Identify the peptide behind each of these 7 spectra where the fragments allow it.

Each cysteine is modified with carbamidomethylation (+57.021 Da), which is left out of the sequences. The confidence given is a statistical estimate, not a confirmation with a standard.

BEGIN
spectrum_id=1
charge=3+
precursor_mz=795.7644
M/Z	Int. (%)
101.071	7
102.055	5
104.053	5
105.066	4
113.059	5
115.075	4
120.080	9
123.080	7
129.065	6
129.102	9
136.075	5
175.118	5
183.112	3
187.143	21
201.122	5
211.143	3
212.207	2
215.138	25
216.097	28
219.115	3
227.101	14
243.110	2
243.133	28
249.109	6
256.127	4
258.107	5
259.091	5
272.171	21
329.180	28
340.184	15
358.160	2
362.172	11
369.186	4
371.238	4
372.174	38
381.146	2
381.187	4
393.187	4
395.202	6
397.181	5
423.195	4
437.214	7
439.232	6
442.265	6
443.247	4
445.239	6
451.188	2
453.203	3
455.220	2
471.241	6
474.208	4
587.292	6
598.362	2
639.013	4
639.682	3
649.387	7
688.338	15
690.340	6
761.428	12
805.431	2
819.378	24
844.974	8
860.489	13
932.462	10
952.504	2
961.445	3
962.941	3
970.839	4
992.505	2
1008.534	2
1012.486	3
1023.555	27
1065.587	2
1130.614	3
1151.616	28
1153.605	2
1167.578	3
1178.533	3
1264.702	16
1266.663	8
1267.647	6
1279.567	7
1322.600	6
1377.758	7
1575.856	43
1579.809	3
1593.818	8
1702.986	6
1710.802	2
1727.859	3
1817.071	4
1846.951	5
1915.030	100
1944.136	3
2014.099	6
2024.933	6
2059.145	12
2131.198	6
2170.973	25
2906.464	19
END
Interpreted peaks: y9 (1167.578) | y10 (1266.663) | y13 (1575.856) | y14^2+ (844.974) | y16 (1915.030) | y17 (2014.099) | b2 (243.133) | b3 (372.174) | b4 (471.241) | y1-18 (129.102) | a2 (215.138) | a4 (443.247) | internal PEL (340.184) | internal EEV (358.160) | internal PELPLV (649.387) | E immonium (102.055) | Y immonium (136.075)
Assignment: IEEVPELPLVVEDKVEGYK[Lactyl]K (0.25); or IEEVPELPLVVEDK[Lactyl]VEGYKK (0.05); or IEEVPELPLVVEDKVEGYKK[Lactyl] (0.05)
These differ only in where the modification sits.

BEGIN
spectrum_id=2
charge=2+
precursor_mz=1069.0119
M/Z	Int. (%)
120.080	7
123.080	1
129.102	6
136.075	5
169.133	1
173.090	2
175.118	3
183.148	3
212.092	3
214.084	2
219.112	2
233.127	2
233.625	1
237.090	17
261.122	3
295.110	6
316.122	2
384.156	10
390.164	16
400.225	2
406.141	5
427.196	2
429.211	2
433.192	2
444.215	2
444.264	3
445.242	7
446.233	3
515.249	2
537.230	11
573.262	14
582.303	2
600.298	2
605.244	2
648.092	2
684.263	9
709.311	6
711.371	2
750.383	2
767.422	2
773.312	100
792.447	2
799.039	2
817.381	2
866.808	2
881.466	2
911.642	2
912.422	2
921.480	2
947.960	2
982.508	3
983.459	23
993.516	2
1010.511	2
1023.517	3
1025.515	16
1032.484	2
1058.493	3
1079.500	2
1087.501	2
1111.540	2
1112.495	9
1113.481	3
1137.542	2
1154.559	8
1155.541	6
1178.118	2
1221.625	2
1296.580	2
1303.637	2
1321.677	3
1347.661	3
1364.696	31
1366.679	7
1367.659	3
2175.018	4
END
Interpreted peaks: y2 (237.090) | y3 (384.156) | y6 (773.312) | y8 (983.459) | y9 (1112.495) | b3 (316.122) | b4 (444.215) | b5 (573.262) | b8 (912.422) | b9 (1025.515) | b10 (1154.559) | b12 (1364.696) | y2-64 (173.090) | y6-64 (709.311) | b4-17 (427.196) | b10-17 (1137.542) | b12-17 (1347.661) | internal PY-28 (233.127) | internal PY (261.122) | internal FM[Oxidation] (295.110) | internal PYE (390.164) | internal PYEF (537.230) | internal PIPYE (600.298) | internal PYEFM[Oxidation] (684.263) | F immonium (120.080) | Y immonium (136.075)
Assignment: [Carbamyl]-TNGKEPELLEPIPYEFM[Oxidation]A (0.35)

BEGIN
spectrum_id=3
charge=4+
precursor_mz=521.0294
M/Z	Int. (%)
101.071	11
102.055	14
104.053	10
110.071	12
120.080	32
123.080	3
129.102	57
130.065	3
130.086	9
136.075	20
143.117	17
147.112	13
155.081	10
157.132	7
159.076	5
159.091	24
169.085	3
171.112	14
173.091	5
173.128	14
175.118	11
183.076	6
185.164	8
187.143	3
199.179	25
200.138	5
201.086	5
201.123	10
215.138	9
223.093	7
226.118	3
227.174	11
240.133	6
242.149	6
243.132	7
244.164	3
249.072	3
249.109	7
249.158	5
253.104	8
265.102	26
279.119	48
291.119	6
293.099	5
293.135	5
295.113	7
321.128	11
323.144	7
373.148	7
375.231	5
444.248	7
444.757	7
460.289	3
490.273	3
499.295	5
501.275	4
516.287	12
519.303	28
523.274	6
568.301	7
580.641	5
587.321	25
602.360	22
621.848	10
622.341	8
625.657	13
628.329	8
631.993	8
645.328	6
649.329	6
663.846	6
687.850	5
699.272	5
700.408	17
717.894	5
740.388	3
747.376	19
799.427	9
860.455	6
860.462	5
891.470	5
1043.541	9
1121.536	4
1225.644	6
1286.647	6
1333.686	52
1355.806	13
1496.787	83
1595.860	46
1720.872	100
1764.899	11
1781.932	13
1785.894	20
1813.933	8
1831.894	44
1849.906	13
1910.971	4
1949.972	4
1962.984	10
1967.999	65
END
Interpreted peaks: y1 (175.118) | y10^2+ (663.846) | y12 (1496.787) | y13 (1595.860) | y14 (1781.932) | y14^2+ (891.470) | y15 (1910.971) | y16 (1967.999) | b2 (171.112) | y12-17^2+ (740.388) | y14-17 (1764.899) | y16-18 (1949.972) | a2 (143.117) | internal GEW (373.148) | E immonium (102.055) | W immonium (159.091)
Assignment: LGEWVGLCK[Crotonyl]IDREGKPR (0.30); or LGEWVGLCKIDREGK[Crotonyl]PR (0.20)
These differ only in where the modification sits.

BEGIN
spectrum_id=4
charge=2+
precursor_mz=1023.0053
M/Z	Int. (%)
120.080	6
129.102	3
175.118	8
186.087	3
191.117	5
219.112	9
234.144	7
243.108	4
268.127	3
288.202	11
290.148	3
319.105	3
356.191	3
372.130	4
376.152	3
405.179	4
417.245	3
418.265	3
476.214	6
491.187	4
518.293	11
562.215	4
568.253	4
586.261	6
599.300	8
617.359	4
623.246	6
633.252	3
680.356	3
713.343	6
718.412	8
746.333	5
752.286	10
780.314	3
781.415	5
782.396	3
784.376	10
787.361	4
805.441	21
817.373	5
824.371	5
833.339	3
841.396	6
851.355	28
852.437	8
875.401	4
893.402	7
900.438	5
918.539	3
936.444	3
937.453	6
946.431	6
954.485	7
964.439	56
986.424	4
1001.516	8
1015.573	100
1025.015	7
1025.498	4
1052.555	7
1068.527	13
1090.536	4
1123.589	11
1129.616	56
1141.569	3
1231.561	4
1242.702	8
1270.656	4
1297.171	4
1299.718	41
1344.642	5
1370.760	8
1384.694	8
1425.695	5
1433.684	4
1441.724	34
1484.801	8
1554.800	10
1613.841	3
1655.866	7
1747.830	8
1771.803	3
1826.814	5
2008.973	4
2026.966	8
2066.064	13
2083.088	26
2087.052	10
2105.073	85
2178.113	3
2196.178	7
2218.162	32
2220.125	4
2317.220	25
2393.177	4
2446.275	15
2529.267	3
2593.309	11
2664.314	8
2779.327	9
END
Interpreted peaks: y2 (234.144) | y4 (418.265) | y6 (680.356) | y7 (781.415) | y8 (852.437) | y9 (1052.555) | y10 (1123.589) | y11 (1270.656) | y12 (1384.694) | y13 (1441.724) | y14 (1554.800) | y15 (1655.866) | b3 (319.105) | b5 (491.187) | y1-18 (129.102) | b4-18 (372.130) | b6-18 (586.261) | F immonium (120.080)
Assignment: GCTATLGNFAK[Lactyl]ATFDAISK (0.40)

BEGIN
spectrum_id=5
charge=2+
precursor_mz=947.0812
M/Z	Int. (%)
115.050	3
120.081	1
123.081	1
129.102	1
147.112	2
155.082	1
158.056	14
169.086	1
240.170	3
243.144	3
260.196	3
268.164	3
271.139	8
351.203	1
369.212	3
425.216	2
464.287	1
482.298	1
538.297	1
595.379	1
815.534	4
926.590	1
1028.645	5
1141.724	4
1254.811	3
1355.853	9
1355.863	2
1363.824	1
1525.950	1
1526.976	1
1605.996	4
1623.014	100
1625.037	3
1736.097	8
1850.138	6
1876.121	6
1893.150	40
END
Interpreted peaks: y1 (147.112) | y2 (260.196) | y7 (815.534) | y9 (1028.645) | y10 (1141.724) | y11 (1254.811) | y12 (1355.863) | y15 (1623.014) | y16 (1736.097) | b1 (158.056) | b2 (271.139) | b4 (425.216) | b5 (538.297) | y1-18 (129.102) | y15-17 (1605.996) | a2 (243.144) | parent (1893.150) | internal PG (155.082) | internal IPG (268.164) | internal PGIT (369.212) | internal PGITL (482.298) | internal PGITLL (595.379)
Assignment: [Carbamyl]-NIPGITLLNVSKLNILK (0.90)
Theoretical neutral mass: 1892.1459 Da; Share of listed intensity explained: 84%; Residues the ladder does not order: P3-G4, N9-V10, S11-I15

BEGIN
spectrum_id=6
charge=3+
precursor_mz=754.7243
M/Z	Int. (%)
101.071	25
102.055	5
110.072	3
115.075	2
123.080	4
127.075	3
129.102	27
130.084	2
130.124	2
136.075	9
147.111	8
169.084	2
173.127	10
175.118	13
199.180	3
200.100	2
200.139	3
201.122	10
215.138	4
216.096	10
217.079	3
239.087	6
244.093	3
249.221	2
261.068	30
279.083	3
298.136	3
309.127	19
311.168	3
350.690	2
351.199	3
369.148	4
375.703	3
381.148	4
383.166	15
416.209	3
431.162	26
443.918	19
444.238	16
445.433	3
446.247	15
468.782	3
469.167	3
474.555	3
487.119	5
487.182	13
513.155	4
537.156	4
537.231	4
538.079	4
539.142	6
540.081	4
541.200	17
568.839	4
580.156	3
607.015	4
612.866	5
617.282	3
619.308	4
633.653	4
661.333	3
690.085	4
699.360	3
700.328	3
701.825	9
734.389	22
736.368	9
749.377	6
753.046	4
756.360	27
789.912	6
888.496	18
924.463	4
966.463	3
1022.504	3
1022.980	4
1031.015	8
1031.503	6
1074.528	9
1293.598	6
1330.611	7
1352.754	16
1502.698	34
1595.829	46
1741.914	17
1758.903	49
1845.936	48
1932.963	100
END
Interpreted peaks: y1 (175.118) | y8^2+ (468.782) | y10^2+ (568.839) | y12 (1352.754) | y13^2+ (734.389) | y14 (1595.829) | y15 (1758.903) | y16 (1845.936) | y17 (1932.963) | y18^2+ (1031.015) | y19^2+ (1074.528) | b2 (201.122) | b4 (416.209) | y14-17^2+ (789.912) | y18-17^2+ (1022.504) | b3-18 (311.168) | a2 (173.127) | internal SQ (216.096) | internal SE (217.079) | internal QD (244.093) | Q immonium (101.071) | E immonium (102.055) | Y immonium (136.075)
Assignment: LSQSSYQDSESLSPPRKVPR isolated at M+1 (0.99)
Theoretical neutral mass: 2260.1448 Da; Share of listed intensity explained: 45%; From protein: Lamina-associated polypeptide 2, isoforms alpha/zeta (Tmpo, Q61033); Residues: 410-429; Residues the ladder does not order: S9-E10, S11-L12, S13-P19

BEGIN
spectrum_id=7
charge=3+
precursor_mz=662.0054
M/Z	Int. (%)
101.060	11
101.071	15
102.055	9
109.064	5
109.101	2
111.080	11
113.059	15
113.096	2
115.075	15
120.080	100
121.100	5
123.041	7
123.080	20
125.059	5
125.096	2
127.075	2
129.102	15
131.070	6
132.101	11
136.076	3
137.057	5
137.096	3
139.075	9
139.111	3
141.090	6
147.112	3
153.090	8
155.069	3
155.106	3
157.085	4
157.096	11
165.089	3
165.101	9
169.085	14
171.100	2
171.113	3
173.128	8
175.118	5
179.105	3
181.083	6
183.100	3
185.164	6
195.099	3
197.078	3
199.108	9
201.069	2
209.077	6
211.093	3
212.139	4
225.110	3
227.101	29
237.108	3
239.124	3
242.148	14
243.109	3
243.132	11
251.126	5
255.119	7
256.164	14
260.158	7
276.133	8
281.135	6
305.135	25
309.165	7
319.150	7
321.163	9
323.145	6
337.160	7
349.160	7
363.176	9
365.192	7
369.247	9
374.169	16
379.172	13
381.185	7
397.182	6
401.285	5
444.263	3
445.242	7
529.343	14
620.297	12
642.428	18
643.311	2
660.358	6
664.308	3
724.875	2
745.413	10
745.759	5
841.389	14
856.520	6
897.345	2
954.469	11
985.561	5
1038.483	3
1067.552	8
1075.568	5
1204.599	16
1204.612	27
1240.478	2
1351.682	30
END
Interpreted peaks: y1 (132.101) | y2 (260.158) | b9 (1075.568) | b10 (1204.612) | b11 (1351.682) | b12^2+ (724.875) | y2-18 (242.148) | y2-17 (243.132) | y8-18 (1038.483) | internal EFP (374.169) | Q immonium (101.071) | E immonium (102.055) | F immonium (120.080)
Assignment: KLTGK[Lactyl]DVNFEFPEFQL (0.15); or K[Lactyl]LTGKDVNFEFPEFQL (0.15)
These differ only in where the modification sits.

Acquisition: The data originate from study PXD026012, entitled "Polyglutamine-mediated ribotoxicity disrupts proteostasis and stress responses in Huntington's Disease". Species listed for the study: Homo sapiens and Mus musculus. Proteins were cut into peptides with trypsin. Note that fragments of known charge are reported as if singly charged.